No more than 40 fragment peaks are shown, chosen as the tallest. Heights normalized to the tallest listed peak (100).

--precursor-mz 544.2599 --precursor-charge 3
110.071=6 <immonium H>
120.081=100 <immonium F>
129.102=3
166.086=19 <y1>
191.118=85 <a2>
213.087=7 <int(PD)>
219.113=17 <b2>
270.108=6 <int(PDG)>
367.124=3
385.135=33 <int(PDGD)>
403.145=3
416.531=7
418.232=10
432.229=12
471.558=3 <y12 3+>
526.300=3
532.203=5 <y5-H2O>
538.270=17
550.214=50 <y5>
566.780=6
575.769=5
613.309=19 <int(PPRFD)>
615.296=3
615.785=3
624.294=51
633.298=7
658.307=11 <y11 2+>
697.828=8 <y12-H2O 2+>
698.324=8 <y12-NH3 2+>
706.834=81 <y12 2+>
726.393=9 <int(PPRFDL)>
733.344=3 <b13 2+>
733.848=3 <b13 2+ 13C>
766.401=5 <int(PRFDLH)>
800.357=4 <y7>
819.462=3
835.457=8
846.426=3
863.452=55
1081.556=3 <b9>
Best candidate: AFPPRFDLHPDGDF - highly likely, 90%
Modifications: none; Molecular formula: C77H103N19O21; Calculated monoisotopic mass: 1629.7576 Da; Mass error: +0.2 ppm; Share of listed intensity explained: 71%; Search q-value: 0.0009; Protein match: Myosin heavy chain, muscle-like (LOC103512418, A0A3Q0IZQ4); Position in protein: 1215-1228; Organism: Diaphorina citri; Order not shown by the fragments: A1-F2, P4-D7, L8-H9, P10-D13

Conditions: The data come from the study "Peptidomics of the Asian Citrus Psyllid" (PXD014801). This sample is of Diaphorina citri origin. Data were acquired on peptides that had not been treated with a protease. Instrument = Orbitrap Fusion Lumos.